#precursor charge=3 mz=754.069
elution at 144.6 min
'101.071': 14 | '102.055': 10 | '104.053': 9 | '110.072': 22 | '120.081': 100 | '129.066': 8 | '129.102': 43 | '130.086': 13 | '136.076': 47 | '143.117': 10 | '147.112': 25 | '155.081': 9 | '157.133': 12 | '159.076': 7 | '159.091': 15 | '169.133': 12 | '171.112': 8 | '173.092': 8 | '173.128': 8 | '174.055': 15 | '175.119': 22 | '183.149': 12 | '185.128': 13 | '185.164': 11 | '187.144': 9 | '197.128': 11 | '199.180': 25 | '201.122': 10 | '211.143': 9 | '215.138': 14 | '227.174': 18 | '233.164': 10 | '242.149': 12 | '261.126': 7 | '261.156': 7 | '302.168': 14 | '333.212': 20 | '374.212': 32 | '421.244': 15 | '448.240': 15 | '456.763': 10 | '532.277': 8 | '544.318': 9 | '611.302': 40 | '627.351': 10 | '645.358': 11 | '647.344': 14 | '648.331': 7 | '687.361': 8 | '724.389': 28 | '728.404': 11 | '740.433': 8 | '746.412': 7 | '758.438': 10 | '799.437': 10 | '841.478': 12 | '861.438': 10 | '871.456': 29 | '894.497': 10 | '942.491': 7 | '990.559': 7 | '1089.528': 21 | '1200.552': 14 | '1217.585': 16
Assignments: 147.112: y1, 333.212: y3, 448.240: y4, 611.302: y5, 724.389: y6, 871.456: y7, 1089.528: y8, 1217.585: y9, 227.174: b2, 374.212: b3, 544.318: b5, 645.358: b6, 758.438: b7, 129.102: y1-H2O, 130.086: y1-NH3, 1200.552: y9-NH3, 627.351: b6-H2O, 740.433: b7-H2O, 841.478: b8-H2O, 199.180: a2, 143.117: internal IG-CO, 155.081: internal TA-H2O, 157.133: internal AL-CO, 159.076: internal GT, 171.112: internal IG, 173.092: internal TA, 185.128: internal AL, 187.144: internal TL-CO, 197.128: internal TL-H2O, 215.138: internal TL, 242.149: internal LQ, 261.126: internal IM(ox), 101.071: Imm-Q, 104.053: Imm-M, 120.081: Imm-F, 136.076: Imm-Y, 159.091: Imm-W
Top candidate: IIM(ox)IGTLTALQW(diox)FIYDSVK
Confidence: probable
PTMs: oxidation on M3 and dioxidation on W12; Formula: C106H166N22O30S; Calculated mass: 2259.1861 Da; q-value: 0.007; Protein match: Solute carrier family 25 member 3 (Slc25a3, Q8VEM8); Protein's organism: Mus musculus

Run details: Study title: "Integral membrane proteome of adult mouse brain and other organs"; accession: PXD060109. The sample analysed here came from Mus musculus. Sample details: genotype: wild type; material: heart; extract: integral membrane fraction (carbonate-extracted); time: adult. Peptides were produced with trypsin as the protease.